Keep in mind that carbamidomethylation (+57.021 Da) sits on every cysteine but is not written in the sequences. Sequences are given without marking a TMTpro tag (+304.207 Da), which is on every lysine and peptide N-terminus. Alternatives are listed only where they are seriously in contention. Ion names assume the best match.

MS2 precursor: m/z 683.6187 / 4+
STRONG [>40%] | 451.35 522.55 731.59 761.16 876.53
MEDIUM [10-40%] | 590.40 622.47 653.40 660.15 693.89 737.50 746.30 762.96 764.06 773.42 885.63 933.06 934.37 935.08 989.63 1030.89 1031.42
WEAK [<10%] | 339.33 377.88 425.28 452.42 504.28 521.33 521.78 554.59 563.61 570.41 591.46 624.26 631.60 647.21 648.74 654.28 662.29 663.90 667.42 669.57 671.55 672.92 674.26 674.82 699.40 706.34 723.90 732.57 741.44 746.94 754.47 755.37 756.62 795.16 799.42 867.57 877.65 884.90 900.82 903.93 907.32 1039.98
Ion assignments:
- y1, 451.35
- y2, 522.55
- y3, 653.40
- y4, 754.47
- y5, 867.57
- y17³⁺, 761.16
- b10²⁺, 746.30
- b12²⁺, 876.53
- b13²⁺, 933.06
- b14²⁺, 989.63
- b10-H2O²⁺ or y4-NH3, 737.50
- y3 iso1, 654.28
Putative peptide: FLESHLDDTEPYLLTMAK
Confidence in the match: almost certain, 99%
Molecular formula: C112[13C]14H197N23[15N]4O37S | Monoisotopic mass: 2730.4436 Da | Mass error: +0.8 ppm | Cleavages seen: 8 of 17 | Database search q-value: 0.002 | Organism: Mus musculus | Precursor neutral mass: 2730.446 Da | Order not fixed by the main ion series: L2-E10, P11-Y12

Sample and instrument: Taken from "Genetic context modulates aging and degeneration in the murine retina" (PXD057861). The sample was sourced from Mus musculus. Conditions of this sample: material: retina; mixed conditions: nine mouse strains at 4, 12 and 18 months, both sexes, plus pooled carrier channel. Peptides were produced with trypsin as the protease. The instrument was Orbitrap Eclipse, and the fragmentation method was CID. Fragments were measured at unit resolution, so match them within 0.5 m/z.